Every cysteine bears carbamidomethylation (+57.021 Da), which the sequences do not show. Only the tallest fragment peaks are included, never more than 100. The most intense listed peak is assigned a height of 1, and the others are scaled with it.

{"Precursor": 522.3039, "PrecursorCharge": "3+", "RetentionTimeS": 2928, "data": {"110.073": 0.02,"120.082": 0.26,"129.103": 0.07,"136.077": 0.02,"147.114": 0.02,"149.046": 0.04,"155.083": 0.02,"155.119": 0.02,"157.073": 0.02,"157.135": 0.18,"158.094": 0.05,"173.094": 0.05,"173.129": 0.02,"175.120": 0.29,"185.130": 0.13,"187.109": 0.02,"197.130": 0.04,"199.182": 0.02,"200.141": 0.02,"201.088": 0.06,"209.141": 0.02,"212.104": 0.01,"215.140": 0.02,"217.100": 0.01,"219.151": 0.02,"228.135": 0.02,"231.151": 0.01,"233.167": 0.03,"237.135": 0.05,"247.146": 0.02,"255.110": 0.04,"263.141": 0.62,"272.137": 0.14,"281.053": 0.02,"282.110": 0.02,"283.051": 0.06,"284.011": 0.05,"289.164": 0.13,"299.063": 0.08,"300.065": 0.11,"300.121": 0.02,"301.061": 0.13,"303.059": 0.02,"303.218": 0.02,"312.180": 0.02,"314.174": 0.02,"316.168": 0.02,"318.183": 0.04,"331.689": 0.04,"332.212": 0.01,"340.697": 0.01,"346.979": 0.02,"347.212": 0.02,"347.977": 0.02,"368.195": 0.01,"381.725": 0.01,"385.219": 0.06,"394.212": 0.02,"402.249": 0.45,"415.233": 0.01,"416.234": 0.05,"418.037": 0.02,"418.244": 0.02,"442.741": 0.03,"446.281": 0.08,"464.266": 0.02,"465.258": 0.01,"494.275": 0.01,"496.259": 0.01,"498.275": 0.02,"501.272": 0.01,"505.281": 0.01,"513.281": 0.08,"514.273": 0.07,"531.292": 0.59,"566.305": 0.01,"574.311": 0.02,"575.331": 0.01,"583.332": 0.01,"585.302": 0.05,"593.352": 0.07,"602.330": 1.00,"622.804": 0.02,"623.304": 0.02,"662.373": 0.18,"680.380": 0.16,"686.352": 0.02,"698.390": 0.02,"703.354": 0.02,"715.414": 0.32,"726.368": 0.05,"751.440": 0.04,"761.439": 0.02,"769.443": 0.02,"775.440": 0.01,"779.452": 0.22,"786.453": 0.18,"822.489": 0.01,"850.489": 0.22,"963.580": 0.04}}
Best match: KAFVFSVALAEINR (high, 99%)
Mods: none | Mass error: +8.0 ppm | Matched intensity: 70% | Species: Homo sapiens | Residues whose order the peaks leave open: K1-A2
Identified fragments: 602.330 y5, 531.292 y4, 402.249 y3, 715.414 y6, 175.120 y1, 120.082 F immonium, 850.489 b8, 779.452 b7, 662.373 b6-H2O, 157.135 internal-AL-CO, 786.453 y7, 680.380 b6, 272.137 y2-NH3, 289.164 y2, 185.130 internal-AL, 513.281 y4-H2O, 446.281 b4, 514.273 y4-NH3, 593.352 b5, 201.088 internal-AE, 385.219 y3-NH3, 585.302 y5-NH3, 173.094 internal-AE-CO, 158.094 y1-NH3, 318.183 internal-AFV, 963.580 b9, 331.689 b6-H2O(2+), 219.151 internal-FV-CO, 761.439 b7-H2O, 187.109 internal-SV, 228.135 internal-IN, 314.174 internal-LAE, 347.212 b3, 247.146 internal-FV, 200.141 b2, 698.390 y6-NH3, 822.489 a8, 340.697 b6(2+)

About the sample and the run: Source species: Homo sapiens. The peptide ions were fragmented by HCD.